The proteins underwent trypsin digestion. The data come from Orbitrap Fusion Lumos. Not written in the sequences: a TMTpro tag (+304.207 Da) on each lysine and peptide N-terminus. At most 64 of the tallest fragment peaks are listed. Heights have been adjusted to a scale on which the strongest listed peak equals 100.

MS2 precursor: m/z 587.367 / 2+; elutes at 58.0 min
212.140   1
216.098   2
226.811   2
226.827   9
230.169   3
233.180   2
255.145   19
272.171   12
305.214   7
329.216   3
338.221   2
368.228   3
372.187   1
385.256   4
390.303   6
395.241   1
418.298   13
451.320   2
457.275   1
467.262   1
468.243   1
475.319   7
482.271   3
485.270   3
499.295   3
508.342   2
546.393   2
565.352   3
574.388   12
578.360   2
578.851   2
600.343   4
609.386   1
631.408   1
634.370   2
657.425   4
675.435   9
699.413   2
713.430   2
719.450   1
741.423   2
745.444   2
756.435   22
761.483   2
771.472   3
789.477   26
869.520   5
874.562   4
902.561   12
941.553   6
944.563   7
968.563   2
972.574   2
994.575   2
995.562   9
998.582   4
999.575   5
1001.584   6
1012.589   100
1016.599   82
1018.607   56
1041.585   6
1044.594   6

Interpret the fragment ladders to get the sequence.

The precursor m/z of 587.367 at charge 2+ translates to a neutral mass of 1172.719 Da.

With water plus a proton (19.018) as the starting point, the y ladder from the C-terminus reads:
y2 272.171: +253.153 = a mass that would fit P + R
y3 385.256: +113.085 = L/I
y4 499.295: +114.039 = N
y5 600.343: +101.048 = T
y6 699.413: +99.070 = V
y7 756.435: +57.022 = G
From the last y ion to the intact peptide (MH+): 417.29 = L/I with the terminal +304.21

Series: b; read from: N-terminus; start: a proton (1.007):
b1 418.298: +417.291 = L/I with the terminal +304.21
b2 475.319: +57.021 = G
b3 574.388: +99.069 = V
b4 675.435: +101.047 = T
b5 789.477: +114.042 = N
b6 902.561: +113.084 = L/I
From the last b ion up to MH+ less water: 253.16 = a mass that would fit P + R

Sequence with mass gaps: LGVTNL[gap 253.153]. Each L may be isoleucine.

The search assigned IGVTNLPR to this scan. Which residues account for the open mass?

253.153: PR, 253.154 by calculation
Whole peptide: calculated 1172.720 Da, measured 1172.719.

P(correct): 0.99
Fragment ions:
y2-NH3+: 255.145
y2+: 272.171
cleaved tag: 305.214
y3-NH3+: 368.228
GVTN internal: 372.187
y3+: 385.256
a1+: 390.303
b1+: 418.298
b2+: 475.319
y4-NH3+: 482.271
y4+: 499.295
a3+: 546.393
b3+: 574.388
precursor-H2O++: 578.360
precursor-NH3++: 578.851
y5+: 600.343
b4-H2O+: 657.425
b4+: 675.435
y6+: 699.413
y7+: 756.435
a5+: 761.483
b5-H2O+: 771.472
b5+: 789.477
a6+: 874.562
b6+: 902.561